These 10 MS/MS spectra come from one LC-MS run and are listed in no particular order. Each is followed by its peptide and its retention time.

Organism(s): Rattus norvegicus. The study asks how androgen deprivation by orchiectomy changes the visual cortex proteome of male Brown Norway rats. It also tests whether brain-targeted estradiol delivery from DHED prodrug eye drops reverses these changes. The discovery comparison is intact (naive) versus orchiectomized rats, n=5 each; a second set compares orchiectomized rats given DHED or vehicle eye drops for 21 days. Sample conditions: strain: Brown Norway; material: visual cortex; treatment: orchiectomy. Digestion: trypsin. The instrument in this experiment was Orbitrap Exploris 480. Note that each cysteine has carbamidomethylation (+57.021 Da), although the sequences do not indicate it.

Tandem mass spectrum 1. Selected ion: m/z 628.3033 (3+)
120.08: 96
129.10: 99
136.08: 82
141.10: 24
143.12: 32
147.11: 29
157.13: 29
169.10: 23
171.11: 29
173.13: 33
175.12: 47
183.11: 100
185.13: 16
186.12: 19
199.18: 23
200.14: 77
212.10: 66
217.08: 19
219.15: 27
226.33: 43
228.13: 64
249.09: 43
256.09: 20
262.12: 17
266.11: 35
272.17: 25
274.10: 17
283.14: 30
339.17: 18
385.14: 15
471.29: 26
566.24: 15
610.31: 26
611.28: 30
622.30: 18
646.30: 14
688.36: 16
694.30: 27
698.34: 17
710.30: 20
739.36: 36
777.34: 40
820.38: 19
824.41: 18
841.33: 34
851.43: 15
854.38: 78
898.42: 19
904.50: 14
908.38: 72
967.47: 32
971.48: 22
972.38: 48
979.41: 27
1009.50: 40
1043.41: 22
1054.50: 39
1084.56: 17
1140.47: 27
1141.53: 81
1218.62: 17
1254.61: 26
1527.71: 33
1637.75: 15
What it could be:
#1 QVQGSEISSIDEFCRK (confident, 99%)
Fragment matches: 120.08 imm F; 129.10 y1-H2O; 147.11 y1; 200.14 a2; 228.13 b2; 256.09 internal GSE-H2O; 274.10 internal GSE; 339.17 b3-NH3; 610.31 y4; 611.28 b6-H2O; 622.30 precursor-H2O^3; 739.36 y5; 854.38 y6; 898.42 b9-H2O; 967.47 y7; 1054.50 y8; 1141.53 y9; 1254.61 y10; 1527.71 y13; 1637.75 y14-H2O
Recorded at 50.9 min

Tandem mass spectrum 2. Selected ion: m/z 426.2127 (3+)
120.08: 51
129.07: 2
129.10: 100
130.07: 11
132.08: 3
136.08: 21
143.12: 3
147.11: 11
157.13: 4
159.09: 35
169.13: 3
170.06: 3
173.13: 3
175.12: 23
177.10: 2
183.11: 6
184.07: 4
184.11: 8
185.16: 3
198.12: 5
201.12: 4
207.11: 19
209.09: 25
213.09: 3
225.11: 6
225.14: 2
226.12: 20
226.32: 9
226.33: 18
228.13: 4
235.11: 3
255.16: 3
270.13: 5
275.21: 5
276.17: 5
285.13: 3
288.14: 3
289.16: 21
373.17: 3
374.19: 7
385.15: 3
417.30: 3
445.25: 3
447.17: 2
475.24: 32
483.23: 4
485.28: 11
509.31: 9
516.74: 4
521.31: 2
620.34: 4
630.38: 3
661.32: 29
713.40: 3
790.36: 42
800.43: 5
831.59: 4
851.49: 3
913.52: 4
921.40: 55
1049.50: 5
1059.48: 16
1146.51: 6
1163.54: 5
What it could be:
#1 INKMEWWNR (confident, 99%)
Fragment matches: 159.09 imm W; 175.12 y1; 228.13 b2; 289.16 y2; 374.19 internal NKM; 447.17 internal MEW; 475.24 y3; 516.74 y7-NH3^2; 661.32 y4; 790.36 y5; 921.40 y6; 1049.50 y7; 1146.51 y8-NH3; 1163.54 y8
Recorded at 48.6 min

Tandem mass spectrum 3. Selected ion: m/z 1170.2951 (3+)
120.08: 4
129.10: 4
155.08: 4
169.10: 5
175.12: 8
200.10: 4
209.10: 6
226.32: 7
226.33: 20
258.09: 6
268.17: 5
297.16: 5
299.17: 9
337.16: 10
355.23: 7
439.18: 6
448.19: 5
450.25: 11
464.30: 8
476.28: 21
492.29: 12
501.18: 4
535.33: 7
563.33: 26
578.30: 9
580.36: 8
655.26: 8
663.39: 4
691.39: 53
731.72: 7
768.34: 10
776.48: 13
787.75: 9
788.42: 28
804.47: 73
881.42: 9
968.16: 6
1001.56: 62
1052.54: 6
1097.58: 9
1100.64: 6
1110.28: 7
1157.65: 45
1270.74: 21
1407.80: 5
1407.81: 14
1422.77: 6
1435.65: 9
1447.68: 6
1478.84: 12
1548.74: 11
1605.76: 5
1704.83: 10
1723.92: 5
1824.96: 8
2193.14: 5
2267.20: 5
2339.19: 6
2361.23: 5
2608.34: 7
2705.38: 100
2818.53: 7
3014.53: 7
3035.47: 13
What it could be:
#1 LIQHAQIPPEDSEIITNMAHLGVPIVTDSTLR (fairly confident, 90%)
Fragment matches: 175.12 y1; 200.10 internal AQ; 209.10 internal HA; 337.16 internal QHA; 355.23 b3; 439.18 internal PPED; 450.25 internal IQHA; 464.30 a4; 476.28 y4; 492.29 b4; 535.33 a5; 563.33 b5; 655.26 internal PPEDSE; 663.39 a6; 691.39 b6; 776.48 a7; 804.47 b7; 1001.56 y9; 1100.64 y10; 1157.65 y11; 1270.74 y12; 1407.80 y13; 1478.84 y14; 1723.92 y16; 1824.96 y17; 2267.20 y21; 2608.34 y24; 2705.38 y25
Recorded at 91.5 min

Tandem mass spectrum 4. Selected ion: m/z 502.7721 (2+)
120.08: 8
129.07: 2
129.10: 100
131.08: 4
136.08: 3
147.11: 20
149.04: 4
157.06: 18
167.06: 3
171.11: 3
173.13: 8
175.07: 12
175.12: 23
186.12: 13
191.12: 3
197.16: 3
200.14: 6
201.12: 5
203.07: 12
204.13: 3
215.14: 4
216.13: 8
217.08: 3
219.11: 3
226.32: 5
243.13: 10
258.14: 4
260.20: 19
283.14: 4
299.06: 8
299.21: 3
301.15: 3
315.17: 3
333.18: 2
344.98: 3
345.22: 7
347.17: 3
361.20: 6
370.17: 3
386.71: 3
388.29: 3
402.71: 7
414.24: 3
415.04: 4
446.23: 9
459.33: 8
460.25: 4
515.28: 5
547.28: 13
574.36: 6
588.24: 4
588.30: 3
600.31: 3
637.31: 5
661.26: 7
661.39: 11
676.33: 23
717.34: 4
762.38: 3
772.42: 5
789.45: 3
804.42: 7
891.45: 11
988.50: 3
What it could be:
#1 ISKESLGDR (confident, 99%)
Fragment matches: 173.13 a2; 175.12 y1; 201.12 b2; 258.14 internal SLG; 347.17 y3; 402.71 y7^2; 446.23 y8^2; 460.25 y4; 547.28 y5; 676.33 y6; 804.42 y7; 891.45 y8
Recorded at 19.1 min

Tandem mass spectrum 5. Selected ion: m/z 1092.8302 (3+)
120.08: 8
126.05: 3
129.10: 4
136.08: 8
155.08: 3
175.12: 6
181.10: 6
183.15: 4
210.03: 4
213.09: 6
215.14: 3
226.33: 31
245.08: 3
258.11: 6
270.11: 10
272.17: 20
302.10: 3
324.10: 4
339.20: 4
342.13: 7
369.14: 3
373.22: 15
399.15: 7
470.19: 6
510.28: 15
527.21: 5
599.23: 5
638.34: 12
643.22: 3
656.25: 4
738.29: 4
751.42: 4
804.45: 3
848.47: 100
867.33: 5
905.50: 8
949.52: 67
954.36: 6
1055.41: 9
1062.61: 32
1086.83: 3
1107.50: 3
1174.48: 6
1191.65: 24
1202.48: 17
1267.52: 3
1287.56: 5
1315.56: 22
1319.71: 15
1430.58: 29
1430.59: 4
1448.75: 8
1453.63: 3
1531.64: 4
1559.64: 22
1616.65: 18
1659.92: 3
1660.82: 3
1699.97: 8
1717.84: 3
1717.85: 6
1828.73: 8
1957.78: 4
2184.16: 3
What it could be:
#1 YCEERESTFLDEGPDEQEITPLQHTPR (confident, 99%)
Fragment matches: 120.08 imm F; 136.08 imm Y; 155.08 internal GP; 175.12 y1; 213.09 internal PD; 215.14 internal IT; 245.08 internal DE; 258.11 internal EQ; 270.11 internal GPD; 272.17 y2; 302.10 internal DEG; 324.10 b2; 339.20 internal PLQ; 342.13 internal PDE; 373.22 y3; 399.15 internal DEGP; 470.19 internal PDEQ; 510.28 y4; 599.23 internal PDEQE; 638.34 y5; 738.29 b5; 751.42 y6; 848.47 y7; 867.33 b6; 949.52 y8; 954.36 b7; 1055.41 b8; 1062.61 y9; 1086.83 precursor-H2O^3; 1174.48 a9; 1191.65 y10; 1202.48 b9; 1287.56 a10; 1315.56 b10; 1319.71 y11; 1430.59 b11; 1448.75 y12; 1531.64 a12; 1559.64 b12; 1616.65 b13; 1660.82 y14; 1717.85 y15; 1828.73 b15; 1957.78 b16
Recorded at 63.0 min

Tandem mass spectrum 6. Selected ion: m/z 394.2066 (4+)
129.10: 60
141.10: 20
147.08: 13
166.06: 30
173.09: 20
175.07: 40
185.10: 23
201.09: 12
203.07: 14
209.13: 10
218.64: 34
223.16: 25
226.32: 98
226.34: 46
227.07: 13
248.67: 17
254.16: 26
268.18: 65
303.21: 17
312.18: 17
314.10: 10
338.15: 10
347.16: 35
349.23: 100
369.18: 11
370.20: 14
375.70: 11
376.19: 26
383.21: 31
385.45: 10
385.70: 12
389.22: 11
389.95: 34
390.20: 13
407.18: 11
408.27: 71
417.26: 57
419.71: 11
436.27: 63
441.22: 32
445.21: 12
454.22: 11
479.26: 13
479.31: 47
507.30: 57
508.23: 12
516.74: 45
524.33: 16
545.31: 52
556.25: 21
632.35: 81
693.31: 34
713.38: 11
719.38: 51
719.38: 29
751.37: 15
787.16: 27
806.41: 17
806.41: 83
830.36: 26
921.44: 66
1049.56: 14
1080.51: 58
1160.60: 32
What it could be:
#1 KRPAAEDSSSQNKR (confident, 99%)
Fragment matches: 147.08 internal SS-CO; 173.09 internal AE-CO; 175.07 internal SS; 201.09 internal AE; 203.07 internal DS; 209.13 y3^2; 218.64 b4-NH3^2; 254.16 b5-NH3^2; 268.18 b2-NH3; 303.21 y2; 369.18 internal PAAE; 375.70 b7-H2O^2; 376.19 b7-NH3^2; 389.95 precursor-NH3^4; 390.20 precursor-NH3^4 13C; 417.26 y3; 419.71 b8-NH3^2; 436.27 b4-NH3; 507.30 b5-NH3; 516.74 y9-H2O^2; 524.33 b5; 545.31 y4; 632.35 y5; 719.38 y6; 751.37 b7-NH3; 806.41 y7; 921.44 y8
Recorded at 4.9 min

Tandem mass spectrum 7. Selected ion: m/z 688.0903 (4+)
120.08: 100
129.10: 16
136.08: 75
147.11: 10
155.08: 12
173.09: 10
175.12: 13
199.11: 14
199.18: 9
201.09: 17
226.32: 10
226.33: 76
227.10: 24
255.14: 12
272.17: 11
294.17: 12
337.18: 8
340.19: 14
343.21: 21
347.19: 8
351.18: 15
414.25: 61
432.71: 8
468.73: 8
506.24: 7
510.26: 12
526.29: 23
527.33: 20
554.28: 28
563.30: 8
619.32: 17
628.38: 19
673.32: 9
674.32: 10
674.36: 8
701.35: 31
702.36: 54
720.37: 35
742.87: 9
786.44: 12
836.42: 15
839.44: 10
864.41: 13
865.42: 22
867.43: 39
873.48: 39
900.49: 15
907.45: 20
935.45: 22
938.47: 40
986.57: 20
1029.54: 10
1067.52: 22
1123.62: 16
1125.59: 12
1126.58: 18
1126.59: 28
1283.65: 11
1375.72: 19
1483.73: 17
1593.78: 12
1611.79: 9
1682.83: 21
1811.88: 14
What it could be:
#1 DRYALTFAEAQEACHLSSATIAAPR (confident, 99%)
Fragment matches: 120.08 imm F; 136.08 imm Y; 155.08 internal AT-H2O; 173.09 internal AT; 175.12 y1; 201.09 internal AE; 255.14 y2-NH3; 272.17 y2; 343.21 y3; 414.25 y4; 506.24 b4; 527.33 y5; 619.32 b5; 628.38 y6; 702.36 b6-H2O; 720.37 b6; 786.44 y8; 839.44 a7; 867.43 b7; 873.48 y9; 938.47 b8; 986.57 y10; 1067.52 b9; 1123.62 y11; 1283.65 y12; 1483.73 y14; 1593.78 y15-H2O; 1611.79 y15; 1682.83 y16; 1811.88 y17
Probably mixed in: RHPYFYAPELLYYAEK (3+), giving 147.11 y1; 294.17 b2; 347.19 y3; 510.26 y4; 554.28 b4; 673.32 y5; 701.35 b5; 864.41 b6; 935.45 b7; 1125.59 y9
Recorded at 70.5 min

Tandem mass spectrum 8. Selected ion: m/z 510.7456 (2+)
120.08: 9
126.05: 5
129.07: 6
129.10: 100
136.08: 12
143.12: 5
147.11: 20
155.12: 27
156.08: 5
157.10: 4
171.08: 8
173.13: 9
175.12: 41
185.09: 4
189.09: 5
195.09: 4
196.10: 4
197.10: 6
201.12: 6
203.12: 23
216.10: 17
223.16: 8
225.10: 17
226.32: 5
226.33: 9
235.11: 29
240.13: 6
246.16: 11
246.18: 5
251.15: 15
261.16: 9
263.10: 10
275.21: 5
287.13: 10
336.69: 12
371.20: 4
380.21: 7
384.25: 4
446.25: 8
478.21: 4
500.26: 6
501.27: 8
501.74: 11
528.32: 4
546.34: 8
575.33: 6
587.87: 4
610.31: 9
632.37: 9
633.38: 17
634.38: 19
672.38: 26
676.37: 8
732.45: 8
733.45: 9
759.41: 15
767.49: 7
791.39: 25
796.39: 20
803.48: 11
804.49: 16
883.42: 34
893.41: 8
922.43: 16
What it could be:
#1 HSWFCKR (confident, 99%)
Fragment matches: 120.08 imm F; 175.12 y1; 197.10 a2; 225.10 b2; 501.74 precursor-H2O^2; 610.31 y4; 796.39 y5; 883.42 y6
Recorded at 19.7 min

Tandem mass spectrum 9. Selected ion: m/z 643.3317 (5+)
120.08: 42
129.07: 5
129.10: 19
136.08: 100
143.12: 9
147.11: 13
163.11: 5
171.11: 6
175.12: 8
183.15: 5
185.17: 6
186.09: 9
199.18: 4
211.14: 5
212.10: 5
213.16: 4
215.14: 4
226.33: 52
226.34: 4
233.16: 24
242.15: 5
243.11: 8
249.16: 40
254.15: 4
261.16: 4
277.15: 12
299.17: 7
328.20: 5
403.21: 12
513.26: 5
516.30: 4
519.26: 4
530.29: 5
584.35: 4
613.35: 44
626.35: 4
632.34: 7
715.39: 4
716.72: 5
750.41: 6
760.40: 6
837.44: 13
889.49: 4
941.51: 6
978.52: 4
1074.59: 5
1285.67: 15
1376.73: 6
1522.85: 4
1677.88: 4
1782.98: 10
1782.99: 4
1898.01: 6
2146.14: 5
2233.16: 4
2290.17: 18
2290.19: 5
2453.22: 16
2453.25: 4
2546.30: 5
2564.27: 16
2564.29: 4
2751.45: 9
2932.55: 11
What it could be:
#1 YLGQGLQYGSFTDLRHPTDLLSHPLPMR (confident, 99%)
Fragment matches: 120.08 imm F; 136.08 imm Y; 143.12 internal LG-CO; 171.11 internal LG; 175.12 y1; 183.15 internal PL-CO; 186.09 internal GQ; 211.14 internal PL; 242.15 internal LQ; 243.11 internal GQG; 249.16 a2; 277.15 b2; 299.17 internal LGQ; 403.21 y3; 516.30 y4; 519.26 b5; 613.35 y5; 632.34 b6; 750.41 y6; 760.40 b7; 837.44 y7; 1376.73 y12; 1782.98 y15; 1898.01 y16; 2146.14 y18; 2233.16 y19; 2290.17 y20; 2453.25 y21; 2564.27 y22-NH3
Recorded at 81.1 min

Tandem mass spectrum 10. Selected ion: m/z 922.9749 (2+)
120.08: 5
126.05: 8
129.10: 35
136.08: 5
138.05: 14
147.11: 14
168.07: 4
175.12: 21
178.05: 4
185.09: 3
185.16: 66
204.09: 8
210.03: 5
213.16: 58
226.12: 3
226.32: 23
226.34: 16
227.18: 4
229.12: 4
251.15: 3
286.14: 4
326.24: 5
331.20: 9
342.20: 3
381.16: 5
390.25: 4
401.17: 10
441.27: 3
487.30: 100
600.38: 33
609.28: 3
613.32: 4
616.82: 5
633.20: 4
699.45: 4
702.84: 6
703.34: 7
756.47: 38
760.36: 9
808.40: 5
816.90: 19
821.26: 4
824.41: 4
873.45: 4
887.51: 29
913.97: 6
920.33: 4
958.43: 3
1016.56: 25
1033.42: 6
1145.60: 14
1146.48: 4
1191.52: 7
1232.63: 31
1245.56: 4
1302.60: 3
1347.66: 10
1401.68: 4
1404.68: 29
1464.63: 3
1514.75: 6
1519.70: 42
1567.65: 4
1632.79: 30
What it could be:
#1 VILDGDSEEMGVIPSKR (confident, 99%)
Fragment matches: 175.12 y1; 185.09 internal PS; 185.16 a2; 213.16 b2; 227.18 internal IL; 229.12 internal LD; 286.14 internal LDG; 326.24 b3; 342.20 internal ILD; 390.25 y3; 401.17 internal LDGD; 441.27 b4; 487.30 y4; 600.38 y5; 613.32 b6; 616.82 y11^2; 699.45 y6; 702.84 y13^2; 703.34 y13^2 13C; 756.47 y7; 760.36 y14^2; 816.90 y15^2; 873.45 y16^2; 887.51 y8; 913.97 precursor-H2O^2; 958.43 b9; 1016.56 y9; 1145.60 y10; 1232.63 y11; 1245.56 b12; 1347.66 y12; 1404.68 y13; 1519.70 y14; 1632.79 y15
Recorded at 56.2 min